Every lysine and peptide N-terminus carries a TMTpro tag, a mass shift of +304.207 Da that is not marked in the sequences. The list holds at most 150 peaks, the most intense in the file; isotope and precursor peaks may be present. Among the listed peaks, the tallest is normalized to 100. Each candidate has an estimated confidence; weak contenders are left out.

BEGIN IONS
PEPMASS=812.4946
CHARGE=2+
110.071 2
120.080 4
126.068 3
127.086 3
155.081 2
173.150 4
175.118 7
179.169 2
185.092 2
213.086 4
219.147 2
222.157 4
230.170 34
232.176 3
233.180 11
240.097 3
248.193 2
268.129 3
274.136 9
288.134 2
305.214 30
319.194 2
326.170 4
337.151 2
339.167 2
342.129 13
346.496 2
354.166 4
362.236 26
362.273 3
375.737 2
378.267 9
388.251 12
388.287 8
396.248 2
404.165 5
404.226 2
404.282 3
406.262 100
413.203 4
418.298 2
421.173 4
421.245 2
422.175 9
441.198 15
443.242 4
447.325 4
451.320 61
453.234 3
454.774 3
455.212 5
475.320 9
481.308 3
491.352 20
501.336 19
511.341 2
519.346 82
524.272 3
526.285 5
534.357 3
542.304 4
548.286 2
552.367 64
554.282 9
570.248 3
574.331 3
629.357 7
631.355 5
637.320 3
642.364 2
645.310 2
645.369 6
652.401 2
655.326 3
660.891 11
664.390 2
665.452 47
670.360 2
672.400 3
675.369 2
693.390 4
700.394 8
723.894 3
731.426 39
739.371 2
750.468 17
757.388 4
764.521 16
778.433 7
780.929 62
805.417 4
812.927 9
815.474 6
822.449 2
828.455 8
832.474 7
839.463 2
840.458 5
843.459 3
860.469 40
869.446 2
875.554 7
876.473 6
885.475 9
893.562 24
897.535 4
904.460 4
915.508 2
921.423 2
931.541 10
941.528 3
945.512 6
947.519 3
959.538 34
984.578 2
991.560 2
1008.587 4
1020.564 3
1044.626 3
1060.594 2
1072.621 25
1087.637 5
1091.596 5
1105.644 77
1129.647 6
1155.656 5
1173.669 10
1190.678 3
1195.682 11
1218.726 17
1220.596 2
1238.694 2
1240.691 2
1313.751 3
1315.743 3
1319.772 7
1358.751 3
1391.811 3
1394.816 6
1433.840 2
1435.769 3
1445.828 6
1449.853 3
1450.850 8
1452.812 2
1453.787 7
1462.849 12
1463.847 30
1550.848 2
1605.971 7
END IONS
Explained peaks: 451.320 (y1), 552.367 (y2), 665.452 (y3), 764.521 (y4), 893.562 (y5), 1008.587 (y6), 1105.644 (y7), 1218.726 (y8), 406.262 (b1), 519.346 (b2), 731.426 (b4), 860.469 (b5), 959.538 (b6), 1072.621 (b7), 1173.669 (b8), 534.357 (y2-H2O), 875.554 (y5-H2O), 991.560 (y6-NH3), 1087.637 (y7-H2O), 501.336 (b2-H2O), 941.528 (b6-H2O), 1155.656 (b8-H2O), 378.267 (a1), 491.352 (a2), 832.474 (a5), 931.541 (a6), 1044.626 (a7), 185.092 (internal PD-CO), 213.086 (internal PD), 326.170 (internal LPD), 342.129 (internal PDE), 441.198 (internal PDEV), 455.212 (internal LPDE), 554.282 (internal PDEVL), 655.326 (internal PDEVLT), 305.214 (intact tag)
Sequence: TLPDEVLTK
Probability correct: 0.99
Other possibilities: nothing close
Elemental formula: C61[13C]14H128N12[15N]4O22
Theoretical neutral mass: 1622.9740 Da
Mass error: +0.4 ppm
Matched intensity: 57%
Cleavages seen: 8 of 8
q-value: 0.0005
From protein: Apoptosis inhibitor 5 (Api5, O35841)
Position in protein: 161-169
Organism: Mus musculus
Residues the ladder does not order: none

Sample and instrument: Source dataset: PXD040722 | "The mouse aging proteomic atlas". The sample derives from Mus musculus. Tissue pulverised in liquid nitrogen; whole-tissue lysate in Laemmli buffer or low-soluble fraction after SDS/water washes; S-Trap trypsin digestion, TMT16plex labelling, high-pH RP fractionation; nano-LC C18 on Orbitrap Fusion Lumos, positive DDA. Sample conditions: strain: C57BL/6J; genotype: wild type; mixed in run: ages 6, 15, 24 and 30 months. Proteins were digested with trypsin. Recorded on Orbitrap Fusion Lumos.